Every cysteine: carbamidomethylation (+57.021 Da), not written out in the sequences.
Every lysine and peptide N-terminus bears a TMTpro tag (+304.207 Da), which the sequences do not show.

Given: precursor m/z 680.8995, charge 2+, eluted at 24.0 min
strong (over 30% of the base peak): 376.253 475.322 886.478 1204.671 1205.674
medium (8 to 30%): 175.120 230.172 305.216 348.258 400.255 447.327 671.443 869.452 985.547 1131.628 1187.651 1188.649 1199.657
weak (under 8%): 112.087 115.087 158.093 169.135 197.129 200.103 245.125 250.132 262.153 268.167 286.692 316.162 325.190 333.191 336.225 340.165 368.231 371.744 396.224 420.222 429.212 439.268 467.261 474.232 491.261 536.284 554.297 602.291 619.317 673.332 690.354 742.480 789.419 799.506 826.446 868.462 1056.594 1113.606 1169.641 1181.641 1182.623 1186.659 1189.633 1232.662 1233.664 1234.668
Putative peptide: AVPVAGAASASR, probability 99%
PTMs: only the fixed ones
Elemental formula: C52[13C]7H102N16[15N]2O18
Calculated mass: 1359.7795 Da
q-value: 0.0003
Source protein: VPS10 domain-containing receptor SorCS2 (Sorcs2, Q9EPR5)
Species: Mus musculus
Observed mass: 1359.784 Da
Fragment assignments:
886.48	y10+
376.25	b1+
475.32	b2+
175.12	y1+
985.55	y11+
348.26	a1+
447.33	a2+
869.45	y10-NH3+
305.22	cleaved tag
671.44	b4+
690.35	y8+
467.26	internal PVAGAA
396.22	internal PVAGA
268.17	internal PVA
799.51	b6+
325.19	internal PVAG
245.13	y2-NH3+
158.09	y1-NH3+
169.14	internal VP-CO
619.32	y7+
197.13	internal VP
742.48	b5+
868.46	y10-H2O+
789.42	y9+
420.22	y4+
491.26	y5+
112.09	Imm-R-NH3
262.15	y2+
474.23	y5-NH3+
333.19	y3+
602.29	y7-NH3+
200.10	internal AGA
316.16	y3-NH3+
673.33	y8-NH3+

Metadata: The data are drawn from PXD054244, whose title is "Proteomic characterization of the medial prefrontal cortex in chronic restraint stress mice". Organism of origin: Mus musculus. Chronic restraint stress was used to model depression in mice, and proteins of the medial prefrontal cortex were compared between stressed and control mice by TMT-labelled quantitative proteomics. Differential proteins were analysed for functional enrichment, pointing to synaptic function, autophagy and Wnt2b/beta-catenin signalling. Recorded for this sample: material: medial prefrontal cortex. The protease used was trypsin. The spectra were recorded on Orbitrap Fusion Lumos.